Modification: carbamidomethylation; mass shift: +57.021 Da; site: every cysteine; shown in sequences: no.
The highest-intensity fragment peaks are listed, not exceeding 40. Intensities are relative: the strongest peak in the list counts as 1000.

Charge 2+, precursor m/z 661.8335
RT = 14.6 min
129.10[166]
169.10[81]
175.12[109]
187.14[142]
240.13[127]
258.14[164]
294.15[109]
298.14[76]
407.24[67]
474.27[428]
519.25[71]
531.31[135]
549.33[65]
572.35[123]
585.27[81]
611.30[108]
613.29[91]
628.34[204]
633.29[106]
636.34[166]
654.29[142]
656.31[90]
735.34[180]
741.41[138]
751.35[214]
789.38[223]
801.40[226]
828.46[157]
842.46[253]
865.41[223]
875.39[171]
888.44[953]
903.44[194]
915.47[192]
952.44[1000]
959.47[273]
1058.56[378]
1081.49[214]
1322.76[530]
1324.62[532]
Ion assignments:
  294.15 y2 +M[+15.9949]K
  407.24 y3 +I
  636.34 y6 +GAT
  865.41 y8 +ND
  952.44 y9 +S
  258.14 b3 +GVT
  888.44 y9-CH4SO
  240.13 b3-H2O
  129.10 a2
ID: GVTISNDGATIM[+15.9949]K (confidence 99%)
Mods: oxidation on M12 | Calculated mass: 1321.6548 Da | Explained intensity: 33% | Protein: T-complex protein 1 subunit eta (CHLRE_01g026550v5, A0A2K3E6E9) | Location: 59-71 | Organism: Chlamydomonas reinhardtii | Precursor neutral mass: 1321.652 Da | Order not shown by the fragments: G1-T3, N6-D7, G8-T10, M12-K13

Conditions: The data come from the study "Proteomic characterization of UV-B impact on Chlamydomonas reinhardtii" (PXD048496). The sample was prepared from Chlamydomonas reinhardtii. Recorded for this sample: material: cells, membrane-enriched pellet; treatment: UV-B; time: 16 h; medium: High Salt Medium. Proteolysis: trypsin. Measurements were performed with Q Exactive HF as the instrument.